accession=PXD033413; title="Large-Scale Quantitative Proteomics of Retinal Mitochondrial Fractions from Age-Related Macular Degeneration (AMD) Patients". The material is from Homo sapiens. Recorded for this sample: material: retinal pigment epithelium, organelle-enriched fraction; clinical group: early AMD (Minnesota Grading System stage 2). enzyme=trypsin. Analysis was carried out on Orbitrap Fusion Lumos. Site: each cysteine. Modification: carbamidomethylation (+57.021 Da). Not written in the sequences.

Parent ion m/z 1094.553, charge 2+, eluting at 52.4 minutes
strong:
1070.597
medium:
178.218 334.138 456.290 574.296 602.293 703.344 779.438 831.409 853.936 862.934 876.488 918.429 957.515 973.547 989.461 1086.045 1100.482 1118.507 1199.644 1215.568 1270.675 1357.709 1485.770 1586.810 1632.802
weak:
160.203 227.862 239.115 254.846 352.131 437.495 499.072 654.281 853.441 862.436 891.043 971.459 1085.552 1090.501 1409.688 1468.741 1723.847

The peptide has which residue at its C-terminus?
L/I (leucine or isoleucine).

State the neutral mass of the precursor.
Take the m/z, subtract 1.00728, multiply what remains by 2, and you get 2187.091 Da.

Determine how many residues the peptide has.
20 residues.

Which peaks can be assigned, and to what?
239.12 is internal HT, 334.14 is b3-18, 456.29 is y4, 574.30 is a5, 602.29 is b5, 703.34 is b6, 779.44 is y7, 831.41 is b7, 853.44 is y16-18(2+), 853.94 is y16-17(2+), 862.44 is y16(2+), 862.93 is y16(2+) M+1, 876.49 is y8, 918.43 is b8, 971.46 is b9-18, 973.55 is y9, 989.46 is b9, 1070.60 is y10, 1085.55 is precursor-18(2+), 1086.05 is precursor-17(2+), 1100.48 is b10-18, 1118.51 is b10, 1199.64 is y11, 1215.57 is b11, 1270.68 is y12, 1357.71 is y13, 1409.69 is b13, 1468.74 is y14-17, 1485.77 is y14, 1586.81 is y15, 1723.85 is y16

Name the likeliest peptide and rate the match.
YSTLHTQSAEPPPPPEPARI
Probability correct: 99%

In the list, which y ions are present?
y4, y7, y8, y9, y10, y11, y12, y13, y14, y15 and y16.

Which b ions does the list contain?
b5, b6, b7, b8, b9, b10, b11 and b13.